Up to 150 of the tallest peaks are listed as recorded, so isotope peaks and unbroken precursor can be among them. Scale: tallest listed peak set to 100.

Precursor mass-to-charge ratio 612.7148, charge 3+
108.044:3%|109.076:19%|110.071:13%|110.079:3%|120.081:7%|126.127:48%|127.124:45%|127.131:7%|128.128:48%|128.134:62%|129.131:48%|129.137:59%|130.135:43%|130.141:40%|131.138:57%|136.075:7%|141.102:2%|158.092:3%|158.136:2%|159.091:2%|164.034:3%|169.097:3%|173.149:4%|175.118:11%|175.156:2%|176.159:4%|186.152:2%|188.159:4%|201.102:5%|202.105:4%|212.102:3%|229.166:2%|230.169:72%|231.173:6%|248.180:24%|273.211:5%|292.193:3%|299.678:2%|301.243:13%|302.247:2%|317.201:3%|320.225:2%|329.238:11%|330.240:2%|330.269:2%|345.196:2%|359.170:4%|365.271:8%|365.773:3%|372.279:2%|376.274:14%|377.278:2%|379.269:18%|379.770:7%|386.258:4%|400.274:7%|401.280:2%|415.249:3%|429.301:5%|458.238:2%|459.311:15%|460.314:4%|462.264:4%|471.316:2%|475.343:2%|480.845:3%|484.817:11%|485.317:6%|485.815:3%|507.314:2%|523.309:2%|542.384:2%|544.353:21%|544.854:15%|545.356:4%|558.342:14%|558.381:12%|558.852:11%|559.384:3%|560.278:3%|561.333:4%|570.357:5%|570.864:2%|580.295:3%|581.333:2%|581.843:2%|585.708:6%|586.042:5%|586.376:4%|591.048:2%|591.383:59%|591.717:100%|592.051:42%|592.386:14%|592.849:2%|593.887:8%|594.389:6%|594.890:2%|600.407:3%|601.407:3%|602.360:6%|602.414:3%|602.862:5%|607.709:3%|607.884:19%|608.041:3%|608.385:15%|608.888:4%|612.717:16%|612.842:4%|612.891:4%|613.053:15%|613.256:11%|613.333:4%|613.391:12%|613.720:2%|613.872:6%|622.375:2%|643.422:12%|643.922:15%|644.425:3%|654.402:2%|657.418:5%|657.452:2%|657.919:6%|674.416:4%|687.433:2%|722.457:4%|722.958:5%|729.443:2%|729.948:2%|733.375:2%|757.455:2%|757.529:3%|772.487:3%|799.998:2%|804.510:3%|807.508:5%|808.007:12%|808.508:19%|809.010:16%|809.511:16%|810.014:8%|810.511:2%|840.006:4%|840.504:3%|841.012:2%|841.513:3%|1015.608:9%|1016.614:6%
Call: [+229.1629]-VAK[+229.1629]PNFVVM[+15.9949]K[+229.1629] (99%)
Modifications: a TMT 6/10/11-plex tag on the N-terminus, a TMT 6/10/11-plex tag on K3, oxidation on M9 and a TMT 6/10/11-plex tag on K10 | Calculated monoisotopic mass: 1835.1311 Da | Share of listed intensity explained: 66% | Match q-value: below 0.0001 | From protein: N-alpha-acetyltransferase 35, NatC auxiliary subunit (Naa35, Q6PHQ8) | Location: 686-695 | Measured neutral mass: 1835.123 Da
Fragment ions:
Imm-F: 120.081
tag reporter: 126.127
tag reporter: 127.124
tag reporter: 127.131
tag reporter: 128.128
tag reporter: 128.134
tag reporter: 129.131
tag reporter: 129.137
tag reporter: 130.135
tag reporter: 130.141
tag reporter: 131.138
whole tag: 230.169
whole tag+i: 231.173
a1: 301.243
a1+i: 302.247
b1: 329.238
b1+i: 330.240
a2: 372.279
y1: 376.274
y1+i: 377.278
b3^2: 379.269
b3^2+i: 379.770
b2: 400.274
b2+i: 401.280
y2-CH4SO: 459.311
y2-CH4SO+i: 460.314
b5^2: 484.817
b5^2+i: 485.317
b5^2+2i: 485.815
y2: 523.309
y3-CH4SO: 558.381
y3-CH4SO+i: 559.384
p-CH4SO^3: 591.383
p-CH4SO^3+i: 591.717
p-CH4SO^3+2i: 592.051
p-CH4SO^3+3i: 592.386
b7^2: 607.884
b7^2+i: 608.385
b7^2+2i: 608.888
p^3: 612.717
p^3+i: 613.053
p^3+2i: 613.391
p^3+3i: 613.720
y3: 622.375
b8^2: 657.418
b8^2+i: 657.919
b3: 757.529
y5-CH4SO: 804.510
y7-CH4SO: 1015.608
y7-CH4SO+i: 1016.614

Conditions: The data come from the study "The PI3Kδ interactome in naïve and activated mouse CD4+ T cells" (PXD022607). Organism of origin: Mus musculus. Recorded for this sample: material: CD4+ T cell blasts; extract: streptavidin affinity purification; mixed: p110δ-AviTag vs control pull-down, unstimulated vs TCR-stimulated. Digestion of the proteins employed trypsin. MS/MS on Q Exactive Plus, fragmentation by HCD.